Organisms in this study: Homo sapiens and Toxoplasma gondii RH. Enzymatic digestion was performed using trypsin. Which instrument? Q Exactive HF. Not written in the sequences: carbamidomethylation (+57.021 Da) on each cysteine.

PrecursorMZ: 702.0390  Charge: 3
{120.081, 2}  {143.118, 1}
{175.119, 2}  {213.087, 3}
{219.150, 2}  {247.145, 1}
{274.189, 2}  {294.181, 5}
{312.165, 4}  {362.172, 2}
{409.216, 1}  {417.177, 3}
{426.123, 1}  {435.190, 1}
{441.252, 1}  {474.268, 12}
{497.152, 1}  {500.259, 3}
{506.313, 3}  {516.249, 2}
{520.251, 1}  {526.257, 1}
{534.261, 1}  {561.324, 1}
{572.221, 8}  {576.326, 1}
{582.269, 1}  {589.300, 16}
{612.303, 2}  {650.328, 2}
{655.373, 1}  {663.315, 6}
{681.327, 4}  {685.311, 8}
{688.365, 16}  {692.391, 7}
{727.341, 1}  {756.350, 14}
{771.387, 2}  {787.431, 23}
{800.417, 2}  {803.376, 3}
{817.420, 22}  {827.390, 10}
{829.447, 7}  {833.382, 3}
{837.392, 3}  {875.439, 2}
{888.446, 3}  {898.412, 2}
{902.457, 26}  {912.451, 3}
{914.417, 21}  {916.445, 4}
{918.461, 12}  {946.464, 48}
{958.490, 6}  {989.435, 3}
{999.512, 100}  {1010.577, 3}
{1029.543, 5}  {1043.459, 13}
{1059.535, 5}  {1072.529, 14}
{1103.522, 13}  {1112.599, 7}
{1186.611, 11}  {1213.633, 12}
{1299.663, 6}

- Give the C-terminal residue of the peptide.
  R, that is, arginine.

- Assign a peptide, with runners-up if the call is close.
  * VFDATFPLTLPDVVDAEVR: 99%

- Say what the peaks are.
  175.119,y1
274.189,y2
474.268,y4
589.300,y5
688.365,y6
787.431,y7
902.457,y8
999.512,y9
500.259,y9 2+
1112.599,y10
1213.633,y11
247.145,b2
362.172,b3
534.261,b5
681.327,b6
516.249,b5-H2O
663.315,b6-H2O
1299.663,b12-H2O
219.150,a2
213.087,internal PD
435.190,internal FDAT
120.081,imm F

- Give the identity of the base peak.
  m/z 999.512 represents y9, namely the last 9 residues (PDVVDAEVR), charge 1+.

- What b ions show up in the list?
  b2, b3, b5 and b6.

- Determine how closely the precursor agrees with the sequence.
  The expected m/z is 702.0369, making the error +3.0 ppm.